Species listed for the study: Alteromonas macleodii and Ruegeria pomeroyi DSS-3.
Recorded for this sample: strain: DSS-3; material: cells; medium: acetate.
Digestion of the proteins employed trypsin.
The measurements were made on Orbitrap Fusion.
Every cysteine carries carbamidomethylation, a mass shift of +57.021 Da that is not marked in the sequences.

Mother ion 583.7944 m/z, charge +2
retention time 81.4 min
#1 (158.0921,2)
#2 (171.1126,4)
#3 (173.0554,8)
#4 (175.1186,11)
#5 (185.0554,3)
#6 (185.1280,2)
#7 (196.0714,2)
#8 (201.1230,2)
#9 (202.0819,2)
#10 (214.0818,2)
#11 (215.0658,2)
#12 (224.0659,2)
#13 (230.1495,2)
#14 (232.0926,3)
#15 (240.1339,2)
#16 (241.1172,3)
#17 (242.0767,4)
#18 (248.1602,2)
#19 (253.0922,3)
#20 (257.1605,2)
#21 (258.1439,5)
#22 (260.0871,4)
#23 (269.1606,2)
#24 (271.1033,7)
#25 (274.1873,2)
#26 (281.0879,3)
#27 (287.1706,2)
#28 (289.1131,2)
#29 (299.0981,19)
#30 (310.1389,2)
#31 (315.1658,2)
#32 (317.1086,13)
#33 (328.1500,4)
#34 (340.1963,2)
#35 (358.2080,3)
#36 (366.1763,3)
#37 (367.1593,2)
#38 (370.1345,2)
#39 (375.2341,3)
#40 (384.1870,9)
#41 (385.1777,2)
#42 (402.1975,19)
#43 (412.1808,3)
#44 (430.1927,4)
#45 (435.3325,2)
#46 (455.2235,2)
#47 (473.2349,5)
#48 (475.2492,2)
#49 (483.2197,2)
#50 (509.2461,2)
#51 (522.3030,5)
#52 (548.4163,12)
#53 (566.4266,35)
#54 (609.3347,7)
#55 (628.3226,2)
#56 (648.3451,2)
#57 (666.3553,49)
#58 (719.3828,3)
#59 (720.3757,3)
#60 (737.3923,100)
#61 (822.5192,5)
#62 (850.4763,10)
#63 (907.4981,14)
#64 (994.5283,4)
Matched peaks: y1 +R (175.12); y2 +V (274.19); y3 +T (375.23); y4 +F (522.30); y5 +S (609.33); y6 +G (666.36); y7 +A (737.39); y8 +I (850.48); y9 +G (907.50); y10 +S (994.53); b2 +N(+0.98)G (173.06); b3 +S (260.09); b4 +G (317.11); b5 +I (430.19); y1-NH3 (158.09); y2-NH3 (257.16); y3-NH3 (358.21); y6-H2O (648.35); y7-H2O (719.38); b3-H2O (242.08); b4-H2O (299.10); b5-H2O (412.18); b6-H2O (483.22); a3 (232.09); a4 (289.11); a5 (402.20); internal GI (171.11); internal IA (185.13); internal TV (201.12); internal GSG (202.08); internal SGI-H2O (240.13); internal SGI (258.14); internal GSGI (315.17)
ID: N(+0.98)GSGIAGSFTVR
Probability correct: 99%
PTMs: deamidation on N1 | Molecular formula: C49H79N15O18 | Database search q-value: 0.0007 | Stretches of unproven order: N1-G2